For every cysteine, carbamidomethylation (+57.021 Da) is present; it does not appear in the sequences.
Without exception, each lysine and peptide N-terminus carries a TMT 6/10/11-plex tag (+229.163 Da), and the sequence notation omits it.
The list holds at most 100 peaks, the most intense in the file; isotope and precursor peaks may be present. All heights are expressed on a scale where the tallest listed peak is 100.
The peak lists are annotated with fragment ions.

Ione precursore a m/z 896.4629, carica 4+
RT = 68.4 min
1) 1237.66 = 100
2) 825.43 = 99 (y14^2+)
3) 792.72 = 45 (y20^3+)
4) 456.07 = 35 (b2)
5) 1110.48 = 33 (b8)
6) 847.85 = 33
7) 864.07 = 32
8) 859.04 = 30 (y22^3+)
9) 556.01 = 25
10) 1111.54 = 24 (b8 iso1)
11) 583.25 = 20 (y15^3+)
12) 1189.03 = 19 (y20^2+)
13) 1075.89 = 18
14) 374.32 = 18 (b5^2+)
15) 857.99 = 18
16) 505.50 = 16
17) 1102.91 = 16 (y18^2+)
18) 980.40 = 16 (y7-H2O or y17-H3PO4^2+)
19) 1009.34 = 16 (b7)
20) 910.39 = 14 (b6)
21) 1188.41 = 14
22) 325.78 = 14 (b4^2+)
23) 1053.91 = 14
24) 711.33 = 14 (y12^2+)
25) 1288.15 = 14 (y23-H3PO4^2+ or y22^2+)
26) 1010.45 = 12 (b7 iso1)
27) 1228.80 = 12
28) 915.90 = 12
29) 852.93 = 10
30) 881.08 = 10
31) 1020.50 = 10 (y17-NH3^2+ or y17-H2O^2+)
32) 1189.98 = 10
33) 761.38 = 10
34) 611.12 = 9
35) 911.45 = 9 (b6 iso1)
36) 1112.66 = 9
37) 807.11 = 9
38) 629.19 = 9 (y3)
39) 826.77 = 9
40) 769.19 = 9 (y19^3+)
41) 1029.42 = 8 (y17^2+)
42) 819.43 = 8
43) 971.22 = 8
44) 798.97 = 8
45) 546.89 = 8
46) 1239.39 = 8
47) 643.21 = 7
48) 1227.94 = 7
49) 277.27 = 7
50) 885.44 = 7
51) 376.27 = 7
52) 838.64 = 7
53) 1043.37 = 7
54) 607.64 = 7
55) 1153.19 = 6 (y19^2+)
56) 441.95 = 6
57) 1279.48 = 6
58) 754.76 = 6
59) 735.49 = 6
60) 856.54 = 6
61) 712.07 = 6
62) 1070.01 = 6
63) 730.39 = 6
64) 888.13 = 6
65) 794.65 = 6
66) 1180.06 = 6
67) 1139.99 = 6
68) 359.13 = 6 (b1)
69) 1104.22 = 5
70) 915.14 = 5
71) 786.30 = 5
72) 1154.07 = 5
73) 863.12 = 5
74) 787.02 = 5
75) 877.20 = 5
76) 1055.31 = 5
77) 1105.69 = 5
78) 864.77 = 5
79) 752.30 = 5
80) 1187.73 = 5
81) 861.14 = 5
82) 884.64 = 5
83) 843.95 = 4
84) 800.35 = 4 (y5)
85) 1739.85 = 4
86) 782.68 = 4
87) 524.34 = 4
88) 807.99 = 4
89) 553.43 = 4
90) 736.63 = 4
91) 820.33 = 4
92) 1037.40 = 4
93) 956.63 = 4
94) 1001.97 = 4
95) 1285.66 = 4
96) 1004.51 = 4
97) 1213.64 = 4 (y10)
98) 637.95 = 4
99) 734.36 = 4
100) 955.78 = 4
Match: EPPPPYVTPATFET(+79.97)PEVHAGTGVVGNKPR
ID confidence: 55%
Runners-up: EPPPPYVTPAT(+79.97)FETPEVHAGTGVVGNKPR, probability 35%; EPPPPYVT(+79.97)PATFETPEVHAGTGVVGNKPR, probability 10%
Localization is not certain.
Protein match: Splicing factor ESS-2 homolog (ESS2, Q96DF8) | Observed mass: 3581.822 Da

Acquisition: This sample is of Homo sapiens origin. Nuclear/cytosolic fractionation; LysC/trypsin digestion, TMT labelling and pooling, Fe-NTA phosphopeptide enrichment, high-pH reversed-phase fractionation (6 fractions); nanoLC on Accucore150 C18, Orbitrap Fusion Lumos, SPS-MS3 TMT. The sample: strain: HEK293T; material: cells; extract: phosphopeptide enrichment (Fe-NTA); fraction: 6. Proteins were subjected to digestion with trypsin. Spectra were acquired by CID fragmentation; the instrument was Orbitrap Fusion Lumos. MS2 resolution: low (0.5 m/z tolerance).